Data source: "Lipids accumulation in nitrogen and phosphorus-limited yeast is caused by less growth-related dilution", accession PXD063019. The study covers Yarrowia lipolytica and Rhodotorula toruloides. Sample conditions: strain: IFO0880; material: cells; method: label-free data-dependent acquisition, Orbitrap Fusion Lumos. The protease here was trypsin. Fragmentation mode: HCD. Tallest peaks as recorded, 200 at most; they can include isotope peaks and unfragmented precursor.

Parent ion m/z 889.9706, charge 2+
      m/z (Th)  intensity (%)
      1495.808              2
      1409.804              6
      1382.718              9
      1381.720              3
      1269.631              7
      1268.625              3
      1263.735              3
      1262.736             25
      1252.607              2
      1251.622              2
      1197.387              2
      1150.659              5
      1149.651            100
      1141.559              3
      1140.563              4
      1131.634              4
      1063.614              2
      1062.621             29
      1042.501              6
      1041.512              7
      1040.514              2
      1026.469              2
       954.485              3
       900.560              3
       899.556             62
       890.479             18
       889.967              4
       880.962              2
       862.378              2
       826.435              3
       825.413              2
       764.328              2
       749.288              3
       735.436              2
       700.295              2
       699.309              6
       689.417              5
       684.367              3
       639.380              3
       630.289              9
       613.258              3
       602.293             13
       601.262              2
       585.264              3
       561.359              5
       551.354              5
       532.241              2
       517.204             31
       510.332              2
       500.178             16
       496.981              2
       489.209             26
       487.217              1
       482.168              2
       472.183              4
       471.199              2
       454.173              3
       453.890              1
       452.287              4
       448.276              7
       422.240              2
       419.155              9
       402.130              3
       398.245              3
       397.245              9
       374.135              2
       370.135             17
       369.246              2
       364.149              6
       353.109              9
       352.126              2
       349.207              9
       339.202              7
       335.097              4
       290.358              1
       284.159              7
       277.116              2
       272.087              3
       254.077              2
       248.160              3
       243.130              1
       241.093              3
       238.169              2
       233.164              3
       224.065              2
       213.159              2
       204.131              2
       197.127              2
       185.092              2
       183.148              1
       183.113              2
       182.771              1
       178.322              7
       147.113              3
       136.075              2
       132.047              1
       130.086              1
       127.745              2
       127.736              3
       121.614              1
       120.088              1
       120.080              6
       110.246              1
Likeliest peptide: H(+15.99)SEFISYPIQLVTTK
Confidence: likely, 70%
Runners-up: nothing close
Fragment ions:
120.080 → F immonium
130.086 → y1-17
136.075 → Y immonium
147.113 → y1
213.159 → int. LV
241.093 → b2
248.160 → y2
277.116 → int. EF
339.202 → int. PIQ
349.207 → y3
352.126 → b3-18
364.149 → int. SEF
370.135 → b3
448.276 → y4
452.287 → int. PIQL
489.209 → a4
517.204 → b4
551.354 → int. PIQLV
561.359 → y5
602.293 → a5
630.289 → b5
689.417 → y6
699.309 → b6-18
862.378 → b7-18
880.962 → precursor-18^2
889.967 → precursor^2
899.556 → y8
900.560 → y8 M+1
1062.621 → y9
1131.634 → y10-18
1149.651 → y10
1150.659 → y10 M+1
1262.736 → y11
1263.735 → y11 M+1
1409.804 → y12